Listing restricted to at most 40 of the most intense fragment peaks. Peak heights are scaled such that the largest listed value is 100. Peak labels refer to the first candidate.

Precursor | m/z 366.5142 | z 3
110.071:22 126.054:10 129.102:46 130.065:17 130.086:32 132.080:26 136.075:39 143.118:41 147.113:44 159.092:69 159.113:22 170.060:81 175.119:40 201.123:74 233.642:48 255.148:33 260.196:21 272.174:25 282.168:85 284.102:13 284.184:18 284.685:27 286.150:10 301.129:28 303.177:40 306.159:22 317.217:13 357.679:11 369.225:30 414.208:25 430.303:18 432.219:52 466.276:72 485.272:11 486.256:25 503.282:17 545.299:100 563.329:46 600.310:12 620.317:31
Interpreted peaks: Y immonium at 136.075, y1 at 175.119, y2 at 306.159
First choice: KEYEEIMR (very likely, 90%)
PTMs: none
Chemical formula: C47H76N12O16S
Calculated monoisotopic mass: 1096.5223 Da
Precursor error: -1.4 ppm
Intensity explained: 7%
Source protein: Nucleolar transcription factor 1 (Ubtf, P25976)
Precursor neutral mass: 1096.521 Da
Order taken from the database: K1-I6

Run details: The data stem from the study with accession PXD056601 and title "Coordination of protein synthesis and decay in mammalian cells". Species sampled: Mus musculus. Proteolysis was carried out with trypsin. Spectra were acquired by HCD fragmentation; the instrument was Orbitrap Exploris 480.